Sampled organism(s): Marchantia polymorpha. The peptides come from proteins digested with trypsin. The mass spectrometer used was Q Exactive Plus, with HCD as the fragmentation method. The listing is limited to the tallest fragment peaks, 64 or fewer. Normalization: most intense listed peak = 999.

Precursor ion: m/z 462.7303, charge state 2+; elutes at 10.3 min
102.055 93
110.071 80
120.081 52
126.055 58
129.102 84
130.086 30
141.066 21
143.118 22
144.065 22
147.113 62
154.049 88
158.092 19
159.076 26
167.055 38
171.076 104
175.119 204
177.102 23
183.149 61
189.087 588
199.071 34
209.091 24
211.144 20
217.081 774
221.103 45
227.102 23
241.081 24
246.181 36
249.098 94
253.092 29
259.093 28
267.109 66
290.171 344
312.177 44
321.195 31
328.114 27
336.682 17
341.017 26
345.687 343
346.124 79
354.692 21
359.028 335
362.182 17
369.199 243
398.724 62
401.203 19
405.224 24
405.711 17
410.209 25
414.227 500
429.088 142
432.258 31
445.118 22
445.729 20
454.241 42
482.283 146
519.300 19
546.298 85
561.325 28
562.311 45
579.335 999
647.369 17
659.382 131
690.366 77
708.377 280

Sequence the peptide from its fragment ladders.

The precursor ion (m/z 462.7303, charge 2+) has a neutral mass of 923.446 Da.

Reading from the C-terminal end, the y series starts at water plus a proton (19.018):
y1 175.119: +156.101 = R
y2 312.177: +137.058 = H
y3 369.199: +57.022 = G
y4 482.283: +113.084 = L/I
y5 579.335: +97.052 = P
y6 708.377: +129.042 = E
MH+ - last y ion: 216.08 = a gap (could be D + T, or E + S, in either order)

b ladder as read from the N-terminus, with a proton (1.007) as the base:
b2 217.081: +216.074 = a gap (could be D + T, or E + S, in either order)
b3 346.124: +129.043 = E

Putting the steps together: <gap 216.074>EPLGHR. This is not a full sequence. I and L are not distinguished.

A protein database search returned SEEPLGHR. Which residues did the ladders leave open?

The gap of 216.074 is SE, calculated 216.075.
The peptide's calculated mass is 923.446 Da.

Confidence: 99%
Ion assignments: y1 = 175.119; y2 = 312.177; y3 = 369.199; y4 = 482.283; y5 = 579.335; y5++ = 290.171; y6 = 708.377; y6++ = 354.692; b2 = 217.081; b3 = 346.124; y1-NH3 = 158.092; y5-NH3 = 562.311; y6-H2O = 690.366; y6-H2O++ = 345.687; y7-H2O++ = 410.209; b2-H2O = 199.071; b3-H2O = 328.114; a2 = 189.087; internal-PL-CO = 183.149; internal-EP-H2O = 209.091; internal-PL = 211.144; internal-EP = 227.102; internal-EE-H2O = 241.081; internal-EE = 259.093; internal-PLGH = 405.224; imm E = 102.055; imm H = 110.071